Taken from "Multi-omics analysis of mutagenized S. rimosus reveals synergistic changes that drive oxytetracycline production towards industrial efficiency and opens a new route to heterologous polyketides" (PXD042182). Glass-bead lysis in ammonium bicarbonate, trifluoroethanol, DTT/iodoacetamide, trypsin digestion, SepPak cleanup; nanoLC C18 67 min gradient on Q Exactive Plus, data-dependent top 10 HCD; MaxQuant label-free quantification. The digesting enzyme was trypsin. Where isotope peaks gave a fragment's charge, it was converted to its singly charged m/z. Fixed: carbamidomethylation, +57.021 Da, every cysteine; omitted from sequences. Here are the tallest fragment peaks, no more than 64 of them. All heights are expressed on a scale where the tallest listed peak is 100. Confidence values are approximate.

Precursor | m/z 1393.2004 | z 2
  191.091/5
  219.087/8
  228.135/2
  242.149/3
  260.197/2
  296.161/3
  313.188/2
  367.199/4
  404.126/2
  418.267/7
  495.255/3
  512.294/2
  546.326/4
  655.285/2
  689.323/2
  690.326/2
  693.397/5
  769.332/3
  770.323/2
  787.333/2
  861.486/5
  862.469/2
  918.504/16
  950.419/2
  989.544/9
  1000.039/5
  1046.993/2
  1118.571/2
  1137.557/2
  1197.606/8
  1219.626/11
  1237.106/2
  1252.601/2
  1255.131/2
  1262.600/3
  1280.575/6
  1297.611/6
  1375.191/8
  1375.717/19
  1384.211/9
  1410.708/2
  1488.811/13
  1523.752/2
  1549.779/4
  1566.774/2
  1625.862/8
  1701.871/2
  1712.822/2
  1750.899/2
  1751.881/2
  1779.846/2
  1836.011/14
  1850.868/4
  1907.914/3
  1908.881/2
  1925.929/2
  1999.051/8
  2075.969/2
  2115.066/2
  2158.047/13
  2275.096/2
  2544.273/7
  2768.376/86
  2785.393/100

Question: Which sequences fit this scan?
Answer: QLAAQCDYPLHLGVTEAGPAFQGTIK - secure, 99%

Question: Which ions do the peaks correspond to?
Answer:
- y2, 260.20
- y4, 418.27
- y5, 546.33
- y6, 693.40
- y8, 861.49
- y9, 918.50
- y10, 989.54
- y11, 1118.57
- y12, 1219.63
- y14, 1375.72
- y15, 1488.81
- y16, 1625.86
- y18, 1836.01
- y19, 1999.05
- y19^2+, 1000.04
- y21^2+, 1137.56
- y23^2+, 1237.11
- y24, 2544.27
- b2, 242.15
- b3, 313.19
- b7, 787.33
- b8, 950.42
- b11, 1297.61
- b12, 1410.71
- b14, 1566.77
- b20^2+, 1046.99
- b3-17, 296.16
- b4-17, 367.20
- b5-17, 495.26
- b6-17, 655.29
- b7-18, 769.33
- b7-17, 770.32
- b11-17, 1280.58
- b16-17, 1779.85
- b17-17, 1850.87
- b18-17, 1907.91
- b20-17, 2075.97
- precursor-18^2+, 1384.21
- precursor, 2785.39
- int QCD, 404.13

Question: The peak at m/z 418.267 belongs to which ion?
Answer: The ion y4 gives the peak at m/z 418.267; it corresponds to the last 4 residues (GTIK), charge 1+.